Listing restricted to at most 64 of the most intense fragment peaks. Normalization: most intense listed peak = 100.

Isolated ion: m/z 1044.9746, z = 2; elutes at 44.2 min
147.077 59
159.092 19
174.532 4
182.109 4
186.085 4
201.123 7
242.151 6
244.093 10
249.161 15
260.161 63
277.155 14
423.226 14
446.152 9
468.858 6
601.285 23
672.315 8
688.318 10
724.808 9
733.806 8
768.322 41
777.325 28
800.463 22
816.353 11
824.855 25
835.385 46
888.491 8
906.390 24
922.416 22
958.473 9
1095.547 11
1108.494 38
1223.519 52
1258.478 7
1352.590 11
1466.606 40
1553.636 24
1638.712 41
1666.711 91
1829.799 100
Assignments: y1+ +Q = 147.077 | y2+ +L = 260.161 | y3+ +Y = 423.226 | b5+ = 601.285 | b6+ +S = 688.318 | b7+ +F = 835.385 | b8+ +S = 922.416 | b9+ +W = 1108.494 | b10+ +D = 1223.519 | b12+ +QD = 1466.606 | b12++ = 733.806 | b13+ +S = 1553.636 | b13++ = 777.325 | b14+ +L = 1666.711 | b15+ +Y = 1829.799 | y2-H2O+ = 242.151 | b12-H2O++ = 724.808 | b13-H2O++ = 768.322 | b14-H2O++ = 824.855 | b15-H2O++ = 906.390 | int. SL = 201.123 | int. DQ = 244.093 | int. LY-CO = 249.161 | int. LY = 277.155 | int. DQDS = 446.152 | Imm-W = 159.092
Likeliest peptide: RNGSWSFSWDQDSLYLQ, secure, 99%
Modified residues: none; Monoisotopic mass: 2087.9337 Da; Precursor mass error: +0.4 ppm; Share of listed intensity explained: 84%; Backbone bonds with an ion: 11 of 16; Species: Arabidopsis thaliana; Neutral mass: 2087.935 Da; Residues whose order the peaks leave open: R1-W5, Q11-D12

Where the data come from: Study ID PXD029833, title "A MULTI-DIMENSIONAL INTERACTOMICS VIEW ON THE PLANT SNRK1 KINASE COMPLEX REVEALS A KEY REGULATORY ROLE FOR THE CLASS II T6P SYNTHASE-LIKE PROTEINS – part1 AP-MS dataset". The material is from Arabidopsis thaliana. Protease for the digest: trypsin.